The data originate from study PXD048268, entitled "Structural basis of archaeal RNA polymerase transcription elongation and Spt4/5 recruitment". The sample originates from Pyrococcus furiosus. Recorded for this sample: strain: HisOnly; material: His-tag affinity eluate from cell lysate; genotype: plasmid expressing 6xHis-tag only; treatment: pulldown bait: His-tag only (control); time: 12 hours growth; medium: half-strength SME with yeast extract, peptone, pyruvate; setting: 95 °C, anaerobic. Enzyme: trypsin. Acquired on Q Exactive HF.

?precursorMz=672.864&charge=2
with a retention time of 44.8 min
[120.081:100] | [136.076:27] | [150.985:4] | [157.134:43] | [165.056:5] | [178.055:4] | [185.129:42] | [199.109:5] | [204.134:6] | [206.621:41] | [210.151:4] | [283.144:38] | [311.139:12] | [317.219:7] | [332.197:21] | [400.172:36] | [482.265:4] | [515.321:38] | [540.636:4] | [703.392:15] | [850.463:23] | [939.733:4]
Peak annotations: 204.134 -> y(2), 317.219 -> y(3), 515.321 -> y(5), 703.392 -> y(7), 850.463 -> y(8), 185.129 -> b(2), 332.197 -> b(3), 157.134 -> a(2), 199.109 -> int TP, 283.144 -> int FY-28, 311.139 -> int FY, 120.081 -> imm(F), 136.076 -> imm(Y)
Peptide matches:
- ALFYFSTPTIGK [0.99]
Molecular formula: C66H97N13O17
Calculated monoisotopic mass: 1343.7125 Da
Matched intensity: 78%
Organism: Pyrococcus furiosus
Observed mass: 1343.713 Da